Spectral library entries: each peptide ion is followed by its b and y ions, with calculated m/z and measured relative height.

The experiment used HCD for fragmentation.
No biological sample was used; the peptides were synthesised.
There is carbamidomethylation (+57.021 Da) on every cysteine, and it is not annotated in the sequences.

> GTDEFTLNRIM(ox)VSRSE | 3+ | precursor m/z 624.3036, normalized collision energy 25
148.0604 <32> (y1)
159.0764 <139> (b2)
235.0925 <3> (y2)
274.1034 <94> (b3)
362.6683 <8> (y6^2)
391.1936 <2> (y3)
403.1460 <136> (b4)
419.2104 <11> (y7^2)
478.2256 <20> (y4)
497.2609 <79> (y8^2)
517.7487 <28> (b9^2)
550.2144 <60> (b5)
554.2824 <353> (y9^2)
574.2908 <11> (b10^2)
577.2940 <32> (y5)
610.8244 <452> (y10^2)
647.8085 <5> (b11^2)
651.2620 <24> (b6)
661.3483 <999> (y11^2)
724.3294 <59> (y6)
734.8824 <719> (y12^2)
764.3461 <9> (b7)
799.4037 <192> (y13^2)
837.4135 <27> (y7)
856.9172 <359> (y14^2)
1034.4901 <5> (b9)

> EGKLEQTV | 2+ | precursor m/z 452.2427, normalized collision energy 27
118.0863 <907> (y1)
187.0713 <13> (b2)
219.1339 <999> (y2)
315.1663 <50> (b3)
343.1794 <21> (b6^2)
347.1925 <46> (y3)
393.7032 <56> (b7^2)
428.2504 <97> (b4)
557.2930 <190> (b5)
685.3515 <352> (b6)
717.4141 <48> (y6)
774.4356 <61> (y7)
786.3992 <225> (b7)

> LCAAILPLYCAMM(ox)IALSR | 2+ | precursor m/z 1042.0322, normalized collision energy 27
175.1190 <65> (y1)
345.1591 <65> (b3)
416.1962 <360> (b4)
529.2803 <461> (b5)
642.3643 <170> (b6)
721.3536 <51> (y12^2)
777.8957 <47> (y13^2)
1231.5632 <61> (y10)
1377.6727 <234> (b12)
1441.7001 <999> (y12)
1554.7841 <221> (y13)
1667.8682 <57> (y14)

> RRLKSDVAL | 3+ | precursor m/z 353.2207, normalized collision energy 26
132.1019 <281> (y1)
157.1084 <1> (b2^2)
203.1390 <75> (y2)
213.6504 <1> (b3^2)
277.6979 <4> (b4^2)
313.2095 <3> (b2)
321.2139 <3> (b5^2)
378.7274 <879> (b6^2)
426.2935 <4> (b3)
428.2616 <406> (b7^2)
463.7802 <999> (b8^2)
756.4475 <4> (b6)
855.5159 <3> (b7)

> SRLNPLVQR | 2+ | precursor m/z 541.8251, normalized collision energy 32
175.1190 <997> (y1)
244.1404 <219> (b2)
284.6637 <75> (b5^2)
303.1775 <147> (y2)
306.6950 <63> (y5^2)
341.2057 <124> (b6^2)
390.7400 <68> (b7^2)
402.2459 <113> (y3)
471.2674 <488> (b4)
498.3091 <56> (y8^2)
515.3300 <90> (y4)
612.3828 <999> (y5)
681.4042 <473> (b6)
726.4257 <449> (y6)
780.4727 <549> (b7)
839.5098 <683> (y7)
908.5312 <509> (b8)

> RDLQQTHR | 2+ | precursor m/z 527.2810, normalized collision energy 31
175.1190 <999> (y1)
272.1353 <202> (b2)
312.1779 <97> (y2)
413.2256 <31> (y3)
440.2252 <81> (b7^2)
449.2305 <105> (y7^2)
513.2780 <39> (b4)
541.2841 <33> (y4)
641.3365 <108> (b5)
669.3427 <79> (y5)
742.3842 <148> (b6)
782.4268 <282> (y6)
879.4431 <709> (b7)
897.4537 <354> (y7)

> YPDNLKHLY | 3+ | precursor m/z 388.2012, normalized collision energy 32
182.0812 <598> (y1)
261.1234 <17> (b2)
295.1652 <382> (y2)
337.2052 <26> (y5^2)
376.1503 <26> (b3)
394.2267 <78> (y6^2)
432.2242 <999> (y3)
434.7192 <34> (b7^2)
451.7402 <147> (y7^2)
490.1932 <46> (b4)
491.2613 <74> (b8^2)
500.2665 <492> (y8^2)
560.3191 <292> (y4)
673.4032 <119> (y5)
731.3723 <30> (b6)
787.4461 <199> (y6)
902.4730 <335> (y7)

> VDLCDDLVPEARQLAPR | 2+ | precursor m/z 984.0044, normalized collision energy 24
175.1190 <19> (y1)
215.1026 <9> (b2)
272.1717 <29> (y2)
519.2961 <39> (y9^2)
568.8304 <18> (y10^2)
625.3724 <376> (y11^2)
682.8859 <356> (y12^2)
811.4897 <73> (y7)
831.3553 <30> (b7)
876.9567 <999> (y15^2)
1037.5851 <51> (y9)
1695.8370 <26> (b15)

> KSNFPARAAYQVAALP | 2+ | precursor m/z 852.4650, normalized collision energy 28
116.0706 <97> (y1)
216.1343 <12> (b2)
229.1547 <66> (y2)
477.2456 <23> (b4)
553.7907 <11> (b10^2)
617.8200 <164> (b11^2)
667.3542 <244> (b12^2)
702.8727 <524> (b13^2)
738.3913 <999> (b14^2)
794.9333 <531> (b15^2)
872.4737 <19> (b8)
943.5108 <26> (b9)
1106.5741 <23> (b10)
1234.6327 <21> (b11)
1333.7012 <21> (b12)
1404.7383 <15> (b13)
1475.7754 <21> (b14)

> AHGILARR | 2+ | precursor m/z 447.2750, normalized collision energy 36
175.1190 <797> (y1)
209.1033 <999> (b2)
266.1248 <388> (b3)
343.2270 <80> (y6^2)
379.2088 <73> (b4)
402.2572 <51> (y3)
411.7565 <418> (y7^2)
492.2929 <63> (b5)
515.3412 <105> (y4)
563.3300 <23> (b6)
628.4253 <60> (y5)
685.4468 <464> (y6)
719.4311 <67> (b7)

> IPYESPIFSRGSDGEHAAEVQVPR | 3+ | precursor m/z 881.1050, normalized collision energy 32
175.1190 <257> (y1)
211.1441 <718> (b2)
272.1717 <368> (y2)
371.2401 <85> (y3)
374.2074 <182> (b3)
499.2987 <238> (y4)
503.2500 <260> (b4)
503.7751 <390> (y9^2)
590.2820 <164> (b5)
596.8071 <258> (y11^2)
598.3671 <540> (y5)
725.3541 <87> (b13^2)
727.4097 <374> (y6)
753.8648 <77> (b14^2)
798.4468 <845> (y7)
818.3861 <92> (b15^2)
869.4839 <828> (y8)
921.4481 <241> (y17^2)
977.9901 <113> (y18^2)
1006.5428 <305> (y9)
1026.5165 <937> (y19^2)
1070.0325 <999> (y20^2)
1072.0082 <87> (b20^2)
1134.5538 <621> (y21^2)
1136.0375 <581> (b21^2)
1192.6069 <544> (y11)
1216.0854 <671> (y22^2)
1264.6118 <240> (y23^2)
1451.6874 <124> (y14)

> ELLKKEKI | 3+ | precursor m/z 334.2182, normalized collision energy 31
132.1019 <599> (y1)
260.1969 <573> (y2)
323.2183 <758> (y5^2)
371.2289 <388> (b6^2)
379.7604 <625> (y6^2)
389.2395 <310> (y3)
435.2764 <243> (b7^2)
517.3344 <999> (y4)
645.4294 <898> (y5)
758.5134 <183> (y6)

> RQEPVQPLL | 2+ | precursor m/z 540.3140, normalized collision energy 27
132.1019 <16> (y1)
245.1860 <39> (y2)
256.1348 <13> (b4^2)
285.1670 <8> (b2)
305.6690 <57> (b5^2)
342.2387 <397> (y3)
369.6983 <231> (b6^2)
414.2096 <64> (b3)
418.2247 <123> (b7^2)
470.2973 <13> (y4)
474.7667 <16> (b8^2)
511.2623 <29> (b4)
610.3307 <171> (b5)
666.4185 <9> (y6)
738.3893 <999> (b6)
948.5261 <33> (b8)